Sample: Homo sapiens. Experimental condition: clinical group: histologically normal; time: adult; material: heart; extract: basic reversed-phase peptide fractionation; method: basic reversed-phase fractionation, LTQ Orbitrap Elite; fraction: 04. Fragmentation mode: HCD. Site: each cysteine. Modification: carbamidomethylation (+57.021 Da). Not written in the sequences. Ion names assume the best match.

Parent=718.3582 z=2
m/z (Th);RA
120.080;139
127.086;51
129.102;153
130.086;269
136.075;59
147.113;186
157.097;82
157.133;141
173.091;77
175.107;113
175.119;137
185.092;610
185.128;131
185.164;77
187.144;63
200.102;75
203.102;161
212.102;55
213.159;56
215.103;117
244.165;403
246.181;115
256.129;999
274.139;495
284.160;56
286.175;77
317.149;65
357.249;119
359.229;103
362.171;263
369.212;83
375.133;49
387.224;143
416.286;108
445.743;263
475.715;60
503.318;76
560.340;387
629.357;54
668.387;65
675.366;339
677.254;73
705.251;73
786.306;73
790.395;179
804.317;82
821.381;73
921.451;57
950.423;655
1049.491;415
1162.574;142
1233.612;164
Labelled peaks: 147.11 -> y1; 246.18 -> y2; 416.29 -> y4; 503.32 -> y5; 560.34 -> y6; 675.37 -> y7; 790.40 -> y8; 950.42 -> y9; 475.72 -> y9++; 1049.49 -> y10; 1162.57 -> y11; 1233.61 -> y12; 203.10 -> b2; 274.14 -> b3; 387.22 -> b4; 129.10 -> y1-H2O; 130.09 -> y1-NH3; 185.09 -> b2-H2O; 256.13 -> b3-H2O; 369.21 -> b4-H2O; 175.11 -> a2; 359.23 -> a4; 157.13 -> internal AL-CO; 173.09 -> internal TA; 185.13 -> internal AL; 185.16 -> internal LV-CO; 213.16 -> internal LV; 286.18 -> internal TAL; 375.13 -> internal VCD
Peptide call: TTALVCDN(+0.98)GSGLVK - confident, 99%
Modifications: deamidation on N8; Molecular formula: C59H102N16O23S; Calculated mass: 1434.7024 Da; Intensity explained: 72%; Observed mass: 1434.702 Da; Residues the ladder does not order: G11-L12